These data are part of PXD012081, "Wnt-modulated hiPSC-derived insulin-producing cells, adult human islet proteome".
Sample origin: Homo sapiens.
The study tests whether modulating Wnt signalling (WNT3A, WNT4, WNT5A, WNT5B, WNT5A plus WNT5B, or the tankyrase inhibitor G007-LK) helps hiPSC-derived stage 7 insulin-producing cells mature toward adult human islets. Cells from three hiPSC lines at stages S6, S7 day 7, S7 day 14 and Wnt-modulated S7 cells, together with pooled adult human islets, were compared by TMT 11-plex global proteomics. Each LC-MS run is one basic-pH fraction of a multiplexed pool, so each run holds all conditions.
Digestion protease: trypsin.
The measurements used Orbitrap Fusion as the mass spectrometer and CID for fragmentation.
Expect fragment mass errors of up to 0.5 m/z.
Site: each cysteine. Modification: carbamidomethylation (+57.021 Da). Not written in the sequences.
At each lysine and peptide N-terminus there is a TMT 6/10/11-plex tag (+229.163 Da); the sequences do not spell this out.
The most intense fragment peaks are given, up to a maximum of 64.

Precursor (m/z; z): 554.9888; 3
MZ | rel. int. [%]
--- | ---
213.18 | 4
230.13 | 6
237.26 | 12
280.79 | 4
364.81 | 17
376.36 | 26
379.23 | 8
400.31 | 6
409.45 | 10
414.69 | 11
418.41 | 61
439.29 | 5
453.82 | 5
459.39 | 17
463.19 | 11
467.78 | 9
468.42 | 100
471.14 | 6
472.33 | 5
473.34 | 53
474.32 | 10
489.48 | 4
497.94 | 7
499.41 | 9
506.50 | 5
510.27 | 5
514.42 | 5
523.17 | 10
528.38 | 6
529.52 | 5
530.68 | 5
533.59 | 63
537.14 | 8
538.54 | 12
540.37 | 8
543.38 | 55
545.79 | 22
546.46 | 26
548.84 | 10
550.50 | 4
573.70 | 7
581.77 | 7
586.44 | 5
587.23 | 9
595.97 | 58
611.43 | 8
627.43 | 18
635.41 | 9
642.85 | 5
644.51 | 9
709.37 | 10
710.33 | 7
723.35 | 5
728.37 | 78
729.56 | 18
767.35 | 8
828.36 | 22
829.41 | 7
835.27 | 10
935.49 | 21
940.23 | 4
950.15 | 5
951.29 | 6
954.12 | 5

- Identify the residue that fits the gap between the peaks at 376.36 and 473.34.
  The match is proline (P): gap 96.98, residue mass 97.05.

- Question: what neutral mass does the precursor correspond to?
  By the relation M = (m/z − 1.00728) × 3, M is 1661.945 Da.

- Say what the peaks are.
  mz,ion
376.36,y1 +K
473.34,y2 +P
237.26,y2²⁺
280.79,y3²⁺ +S
723.35,y4 +Y
935.49,y6 +PD
468.42,y6²⁺
528.38,b3 +ALN
627.43,b4 +V
728.37,b5 +T
364.81,b5²⁺
595.97,b9²⁺
644.51,b10²⁺ +P
459.39,y6-H2O²⁺
635.41,b10-H2O²⁺
543.38,b8-H2O²⁺ or y3-NH3
474.32,y2 iso1
729.56,b5 iso1

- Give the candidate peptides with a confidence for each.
  ALNVTPDYSPK
Assignment confidence: secure

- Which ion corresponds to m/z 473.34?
  m/z 473.34 is labelled y2, which refers to the last 2 residues (PK), charge 1+.

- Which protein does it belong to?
  Tetratricopeptide repeat protein 5 (TTC5, Q8N0Z6), residues 77 to 87.

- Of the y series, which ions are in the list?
  y1, y2, y3, y4 and y6.

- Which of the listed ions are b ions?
  b3, b4, b5, b9 and b10.